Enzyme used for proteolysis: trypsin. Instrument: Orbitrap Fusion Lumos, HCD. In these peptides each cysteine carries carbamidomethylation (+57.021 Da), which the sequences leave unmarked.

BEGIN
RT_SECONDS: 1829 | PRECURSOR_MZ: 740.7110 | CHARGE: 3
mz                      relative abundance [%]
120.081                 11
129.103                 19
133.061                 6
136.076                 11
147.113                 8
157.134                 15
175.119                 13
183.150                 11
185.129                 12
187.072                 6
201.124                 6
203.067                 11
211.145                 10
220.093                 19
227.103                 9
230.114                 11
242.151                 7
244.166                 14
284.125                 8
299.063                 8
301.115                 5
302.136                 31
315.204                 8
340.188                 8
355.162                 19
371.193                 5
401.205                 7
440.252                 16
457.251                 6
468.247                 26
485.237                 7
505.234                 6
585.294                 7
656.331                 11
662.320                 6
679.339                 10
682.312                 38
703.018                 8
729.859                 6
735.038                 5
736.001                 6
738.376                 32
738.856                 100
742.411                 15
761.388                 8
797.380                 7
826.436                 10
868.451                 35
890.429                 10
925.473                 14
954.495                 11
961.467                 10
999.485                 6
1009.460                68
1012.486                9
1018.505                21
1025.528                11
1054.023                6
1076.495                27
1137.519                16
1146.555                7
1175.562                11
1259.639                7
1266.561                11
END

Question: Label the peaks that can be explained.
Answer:
- 175.119: y1 +R
- 585.294: y4 +HCL
- 656.331: y5 +A
- 826.436: y7 +GI
- 954.495: y9 +GA
- 1025.528: y10 +A
- 868.451: y16^2
- 925.473: y17^2 +N
- 1018.505: y19^2 +GE
- 679.339: y19^3
- 1054.023: y20^2 +A
- 703.018: y20^3
- 185.129: b2 +LA
- 242.151: b3 +G
- 371.193: b4 +E
- 485.237: b5 +N
- 157.134: a2
- 735.038: parent-17^3
- 301.115: GEN internal

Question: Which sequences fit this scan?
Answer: LAGENPDEQKIAGAGIAHCLR (secure)